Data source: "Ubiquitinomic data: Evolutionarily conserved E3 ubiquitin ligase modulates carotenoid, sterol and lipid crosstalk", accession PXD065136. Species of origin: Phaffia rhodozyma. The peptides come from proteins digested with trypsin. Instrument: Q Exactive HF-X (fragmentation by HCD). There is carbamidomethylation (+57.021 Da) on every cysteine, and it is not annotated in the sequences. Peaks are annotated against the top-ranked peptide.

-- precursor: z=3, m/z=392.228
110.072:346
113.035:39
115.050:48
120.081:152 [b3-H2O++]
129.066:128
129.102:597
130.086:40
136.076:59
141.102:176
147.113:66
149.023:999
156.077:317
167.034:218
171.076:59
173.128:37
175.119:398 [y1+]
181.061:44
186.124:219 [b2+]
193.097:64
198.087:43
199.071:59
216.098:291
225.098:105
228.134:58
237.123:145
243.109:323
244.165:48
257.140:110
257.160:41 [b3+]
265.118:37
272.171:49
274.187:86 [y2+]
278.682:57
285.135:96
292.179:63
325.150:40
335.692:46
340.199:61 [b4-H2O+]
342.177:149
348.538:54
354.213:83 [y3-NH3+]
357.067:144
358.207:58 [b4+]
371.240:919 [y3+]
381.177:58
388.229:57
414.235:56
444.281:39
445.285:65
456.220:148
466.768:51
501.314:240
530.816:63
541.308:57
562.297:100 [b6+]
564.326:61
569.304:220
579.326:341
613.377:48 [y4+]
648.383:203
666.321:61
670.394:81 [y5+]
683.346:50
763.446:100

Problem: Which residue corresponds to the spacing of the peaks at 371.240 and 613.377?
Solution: It works out to 242.137, which fits lysine (K) with a diglycine remnant of ubiquitin (residue mass 242.138).

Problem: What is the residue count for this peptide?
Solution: 10 residues in total.

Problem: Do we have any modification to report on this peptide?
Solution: Yes (a diglycine remnant of ubiquitin on K7).

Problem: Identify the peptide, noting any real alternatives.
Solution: KGATFGK(+114.04)PVR
Estimated probability: 99%

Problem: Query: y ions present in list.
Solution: y1, y2, y3, y4 and y5.